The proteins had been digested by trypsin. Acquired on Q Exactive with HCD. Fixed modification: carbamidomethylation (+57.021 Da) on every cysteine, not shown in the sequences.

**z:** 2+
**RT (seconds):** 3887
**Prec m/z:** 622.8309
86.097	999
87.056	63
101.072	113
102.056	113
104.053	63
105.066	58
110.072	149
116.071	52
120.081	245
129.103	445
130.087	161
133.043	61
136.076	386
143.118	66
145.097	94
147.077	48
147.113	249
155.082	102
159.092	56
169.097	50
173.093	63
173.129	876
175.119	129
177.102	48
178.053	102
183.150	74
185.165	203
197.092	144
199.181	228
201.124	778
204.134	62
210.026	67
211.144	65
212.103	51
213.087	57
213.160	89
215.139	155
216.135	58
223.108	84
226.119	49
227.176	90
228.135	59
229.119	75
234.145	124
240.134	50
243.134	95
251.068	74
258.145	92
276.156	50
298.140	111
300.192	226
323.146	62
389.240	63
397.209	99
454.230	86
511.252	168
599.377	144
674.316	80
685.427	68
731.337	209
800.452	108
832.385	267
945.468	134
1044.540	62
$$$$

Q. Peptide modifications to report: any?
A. None.

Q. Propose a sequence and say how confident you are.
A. SIVLTGYGGYSK
Match confidence: 99%
Close rivals: nothing close

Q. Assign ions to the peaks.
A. 147.113 (y_1), 234.145 (y_2), 397.209 (y_3), 454.230 (y_4), 511.252 (y_5), 674.316 (y_6), 731.337 (y_7), 832.385 (y_8), 945.468 (y_9), 1044.540 (y_10), 201.124 (b_2), 300.192 (b_3), 129.103 (y_1-H2O), 130.087 (y_1-NH3), 216.135 (y_2-H2O), 173.129 (a_2), 185.165 (int IV-CO), 213.160 (int IV), 215.139 (int LT), 86.097 (Imm-L/I), 136.076 (Imm-Y)